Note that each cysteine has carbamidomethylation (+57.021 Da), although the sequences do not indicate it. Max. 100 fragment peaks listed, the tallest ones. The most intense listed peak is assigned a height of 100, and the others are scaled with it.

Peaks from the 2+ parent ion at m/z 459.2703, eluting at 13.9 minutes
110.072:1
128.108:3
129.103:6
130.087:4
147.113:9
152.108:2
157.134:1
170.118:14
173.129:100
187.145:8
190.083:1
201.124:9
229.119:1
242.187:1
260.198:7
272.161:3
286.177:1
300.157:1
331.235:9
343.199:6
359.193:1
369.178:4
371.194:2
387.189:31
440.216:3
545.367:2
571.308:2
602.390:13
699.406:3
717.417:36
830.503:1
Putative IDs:
1) SLDGK[+86.0368]AIK - 0.90
Modifications: hydroxyisobutyrylation on K5 | Formula: C40H72N10O14 | Calculated mass: 916.5229 Da | Intensity explained: 85% | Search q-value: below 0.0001 | Observed mass: 916.526 Da | Order not fixed by the main ion series: none
Assignments: y1-H2O (129.103), y1-NH3 (130.087), y1 (147.113), a2 (173.129), b2 (201.124), int. LD (229.119), y2-H2O (242.187), y2 (260.198), int. GK[+86.0368] (272.161), int. K[+86.0368]A (286.177), y3 (331.235), int. GK[+86.0368]A (343.199), int. DGK[+86.0368] (387.189), y4 (545.367), y5 (602.390), y6-H2O (699.406), y6 (717.417), y7 (830.503)

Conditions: The origin of the sample is Mus musculus. For digestion, trypsin was used. MS2 spectra: HCD, acquired on Q Exactive Plus.